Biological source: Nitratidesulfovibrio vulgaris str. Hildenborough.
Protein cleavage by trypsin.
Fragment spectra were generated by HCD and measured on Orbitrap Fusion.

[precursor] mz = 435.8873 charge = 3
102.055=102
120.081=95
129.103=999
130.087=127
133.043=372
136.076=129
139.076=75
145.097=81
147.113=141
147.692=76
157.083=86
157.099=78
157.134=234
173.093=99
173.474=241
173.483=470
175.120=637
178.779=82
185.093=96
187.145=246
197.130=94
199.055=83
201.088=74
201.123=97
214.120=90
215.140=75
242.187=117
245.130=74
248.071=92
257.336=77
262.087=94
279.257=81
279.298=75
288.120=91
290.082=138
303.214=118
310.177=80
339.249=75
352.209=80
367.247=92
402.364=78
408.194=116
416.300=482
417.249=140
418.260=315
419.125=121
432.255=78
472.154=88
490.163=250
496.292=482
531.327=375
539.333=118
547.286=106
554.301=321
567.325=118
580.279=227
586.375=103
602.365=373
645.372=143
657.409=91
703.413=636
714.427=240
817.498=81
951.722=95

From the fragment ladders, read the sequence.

For precursor m/z 435.8873 and charge 3+: neutral mass 1304.640 Da.

Beginning at water plus a proton (19.018), read the y ions from the C-terminus:
y1 175.120: +156.102 = R
y2 303.214: +128.094 = K
y3 416.300: +113.086 = L/I
y4 531.327: +115.027 = D
y5 602.365: +71.038 = A
y6 703.413: +101.048 = T
Last y ion to whole peptide (MH+): 602.23 = residues not identified by this step

b ladder from the N-terminus, baseline proton = 1.007:
b2 290.082: +289.075 = a gap, perhaps C(+57.02) + E
b3 419.125: +129.043 = E
b4 490.163: +71.038 = A

Joining the ladders at b 490.163 and y 703.413: 113.08 = L/I

Reading, N- to C-terminus: <289.075>EALTADLKR (unresolved stretches are given as masses). Each L may be isoleucine.

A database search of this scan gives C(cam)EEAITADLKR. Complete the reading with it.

289.075 Da is C(cam)E, whose residues add up to 289.073.
The whole peptide comes to 1304.639 Da, against 1304.640 measured.

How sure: 0.99
Fragment annotation:
175.120 → y1
703.413 → y6
416.300 → y3
531.327 → y4
602.365 → y5
133.043 → a1
490.163 → b4
290.082 → b2
419.125 → b3
303.214 → y2
102.055 → immonium E
262.087 → a2
288.120 → internal TAD
472.154 → b4-H2O
352.209 → y6^2+